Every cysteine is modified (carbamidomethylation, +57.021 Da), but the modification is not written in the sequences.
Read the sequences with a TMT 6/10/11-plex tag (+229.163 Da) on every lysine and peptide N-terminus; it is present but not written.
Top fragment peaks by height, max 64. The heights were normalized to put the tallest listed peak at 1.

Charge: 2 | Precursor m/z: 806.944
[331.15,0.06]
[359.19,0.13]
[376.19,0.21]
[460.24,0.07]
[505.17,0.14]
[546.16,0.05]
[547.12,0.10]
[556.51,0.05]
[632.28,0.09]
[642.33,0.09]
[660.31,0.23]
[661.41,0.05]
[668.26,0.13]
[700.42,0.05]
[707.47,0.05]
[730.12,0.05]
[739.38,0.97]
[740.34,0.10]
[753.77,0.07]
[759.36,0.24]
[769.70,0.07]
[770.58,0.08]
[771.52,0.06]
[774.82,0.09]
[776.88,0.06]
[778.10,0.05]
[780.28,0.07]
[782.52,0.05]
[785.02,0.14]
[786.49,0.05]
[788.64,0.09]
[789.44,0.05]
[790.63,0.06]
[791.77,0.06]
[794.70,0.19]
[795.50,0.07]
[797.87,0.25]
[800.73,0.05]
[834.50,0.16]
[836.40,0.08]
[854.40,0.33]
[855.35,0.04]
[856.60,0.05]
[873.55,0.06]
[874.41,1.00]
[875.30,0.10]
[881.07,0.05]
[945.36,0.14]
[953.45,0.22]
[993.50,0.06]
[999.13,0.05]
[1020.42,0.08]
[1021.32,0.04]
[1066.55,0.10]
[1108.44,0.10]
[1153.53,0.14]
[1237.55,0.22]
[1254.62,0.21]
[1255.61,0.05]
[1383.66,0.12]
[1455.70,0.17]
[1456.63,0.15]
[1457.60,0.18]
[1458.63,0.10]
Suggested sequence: ETSLVDAYEK
Certainty: 0.99
Modifications: only the fixed ones; Calculated monoisotopic mass: 1611.8761 Da; Matched intensity: 66%; Backbone bonds with an ion: 9 of 9; Observed mass: 1611.873 Da
Matched peaks:
[331.15,0.06] a1
[359.19,0.13] b1
[376.19,0.21] y1
[460.24,0.07] b2
[505.17,0.14] y2
[546.16,0.05] ?
[547.12,0.10] b3
[556.51,0.05] ?
[632.28,0.09] a4
[642.33,0.09] b4-H2O
[660.31,0.23] b4
[661.41,0.05] b4 13C
[668.26,0.13] y3
[700.42,0.05] ?
[707.47,0.05] ?
[730.12,0.05] ?
[739.38,0.97] y4
[740.34,0.10] y4 13C
[753.77,0.07] ?
[759.36,0.24] b5
[769.70,0.07] ?
[770.58,0.08] ?
[771.52,0.06] ?
[774.82,0.09] ?
[776.88,0.06] ?
[778.10,0.05] ?
[780.28,0.07] ?
[782.52,0.05] ?
[785.02,0.14] ?
[786.49,0.05] ?
[788.64,0.09] ?
[789.44,0.05] ?
[790.63,0.06] ?
[791.77,0.06] ?
[794.70,0.19] ?
[795.50,0.07] ?
[797.87,0.25] precursor-H2O++
[800.73,0.05] ?
[834.50,0.16] ?
[836.40,0.08] y5-H2O
[854.40,0.33] y5
[855.35,0.04] y5 13C
[856.60,0.05] ?
[873.55,0.06] ?
[874.41,1.00] b6
[875.30,0.10] b6 13C
[881.07,0.05] ?
[945.36,0.14] b7
[953.45,0.22] y6
[993.50,0.06] ?
[999.13,0.05] ?
[1020.42,0.08] ?
[1021.32,0.04] ?
[1066.55,0.10] y7
[1108.44,0.10] b8
[1153.53,0.14] y8
[1237.55,0.22] b9
[1254.62,0.21] y9
[1255.61,0.05] y9 13C
[1383.66,0.12] ?
[1455.70,0.17] ?
[1456.63,0.15] ?
[1457.60,0.18] ?
[1458.63,0.10] ?

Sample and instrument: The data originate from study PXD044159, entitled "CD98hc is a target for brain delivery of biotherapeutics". Sample from Homo sapiens. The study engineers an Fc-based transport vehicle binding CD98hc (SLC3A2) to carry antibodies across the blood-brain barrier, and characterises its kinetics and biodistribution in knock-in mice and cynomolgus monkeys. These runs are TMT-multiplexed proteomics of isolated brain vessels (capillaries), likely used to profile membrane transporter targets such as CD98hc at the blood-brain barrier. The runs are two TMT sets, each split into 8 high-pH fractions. Proteolytic enzyme: trypsin. For these measurements the instrument was Orbitrap Fusion and fragmentation was done by CID. Fragments were measured at unit resolution, so match them within 0.5 m/z.